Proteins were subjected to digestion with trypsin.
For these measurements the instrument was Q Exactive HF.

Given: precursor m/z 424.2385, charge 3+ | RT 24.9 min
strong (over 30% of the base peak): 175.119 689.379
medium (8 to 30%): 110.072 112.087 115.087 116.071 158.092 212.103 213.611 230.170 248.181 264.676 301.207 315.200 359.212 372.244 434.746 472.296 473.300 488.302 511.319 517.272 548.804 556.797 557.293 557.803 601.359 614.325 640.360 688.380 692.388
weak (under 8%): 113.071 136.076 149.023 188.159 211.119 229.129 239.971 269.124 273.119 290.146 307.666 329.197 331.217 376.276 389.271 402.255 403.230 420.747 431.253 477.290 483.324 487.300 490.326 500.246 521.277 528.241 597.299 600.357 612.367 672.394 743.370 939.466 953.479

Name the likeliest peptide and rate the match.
{"(+229.16)-AAREPNIDR": "almost certain, 99%"}

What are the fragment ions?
[(175.119, "y1 +R"), (290.146, "y2 +D"), (403.230, "y3 +I"), (517.272, "y4 +N"), (614.325, "y5 +P"), (307.666, "y5(2+)"), (743.370, "y6 +E"), (301.207, "b1 +(+229.16)-A"), (372.244, "b2 +A"), (264.676, "b3(2+) +R"), (329.197, "b4(2+) +E"), (434.746, "b6(2+) +PN"), (548.804, "b8(2+) +ID"), (158.092, "y1-NH3"), (273.119, "y2-NH3"), (500.246, "y4-NH3"), (597.299, "y5-NH3"), (953.479, "y8-NH3"), (511.319, "b3-NH3"), (640.360, "b4-NH3"), (212.103, "int. PN"), (112.087, "immonium R-NH3"), (230.170, "intact tag")]

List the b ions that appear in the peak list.
b1, b2, b3, b4, b6 and b8.